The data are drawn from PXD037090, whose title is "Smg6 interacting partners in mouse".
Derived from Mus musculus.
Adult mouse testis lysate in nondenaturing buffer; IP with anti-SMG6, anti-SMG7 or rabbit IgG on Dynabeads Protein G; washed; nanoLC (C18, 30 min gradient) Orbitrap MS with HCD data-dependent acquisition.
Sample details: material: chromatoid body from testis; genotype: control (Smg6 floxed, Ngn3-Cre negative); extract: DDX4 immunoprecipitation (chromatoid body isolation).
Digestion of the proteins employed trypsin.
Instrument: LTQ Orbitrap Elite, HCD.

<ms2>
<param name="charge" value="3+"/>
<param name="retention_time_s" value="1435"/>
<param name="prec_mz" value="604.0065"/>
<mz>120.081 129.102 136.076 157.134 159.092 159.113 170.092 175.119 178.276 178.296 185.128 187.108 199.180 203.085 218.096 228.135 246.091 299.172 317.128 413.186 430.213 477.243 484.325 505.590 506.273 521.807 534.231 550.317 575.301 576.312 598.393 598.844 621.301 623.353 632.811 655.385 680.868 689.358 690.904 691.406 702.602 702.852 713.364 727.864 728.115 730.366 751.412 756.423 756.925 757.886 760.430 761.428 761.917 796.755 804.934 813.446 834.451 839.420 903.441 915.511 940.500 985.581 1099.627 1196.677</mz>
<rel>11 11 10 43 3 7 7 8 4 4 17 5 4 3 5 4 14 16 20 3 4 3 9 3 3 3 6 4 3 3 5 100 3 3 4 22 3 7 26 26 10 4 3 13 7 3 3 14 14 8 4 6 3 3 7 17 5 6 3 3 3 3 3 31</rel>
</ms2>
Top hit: ALNMAIPGGPKFEPLVR (99%)
Mods: none
Molecular formula: C83H136N22O21S
Theoretical neutral mass: 1808.9971 Da
Error: +0.3 ppm
Explained intensity: 70%
Bonds covered: 11 of 16
From protein: Pre-mRNA-processing-splicing factor 8 (Prpf8, Q99PV0)
Protein positions: 268-284
Organism: Mus musculus
Neutral mass: 1808.998 Da
Residues the ladder does not order: A1-L2, P10-K11, F12-E13, P14-V16
Fragment assignments: 120.081 F immonium; 157.134 a2; 175.119 y1; 185.128 b2; 203.085 internal MA; 218.096 internal NM-CO; 228.135 internal LN; 246.091 internal NM; 299.172 b3; 317.128 internal NMA; 413.186 b4-NH3; 430.213 b4; 484.325 y4; 521.807 y9²⁺; 550.317 y10²⁺; 598.844 y11²⁺; 655.385 y12²⁺; 690.904 y13²⁺; 691.406 y13²⁺ M+1; 756.423 y14²⁺; 756.925 y14²⁺ M+1; 760.430 y6; 804.934 y15-NH3²⁺; 813.446 y15²⁺; 985.581 y8; 1099.627 y10; 1196.677 y11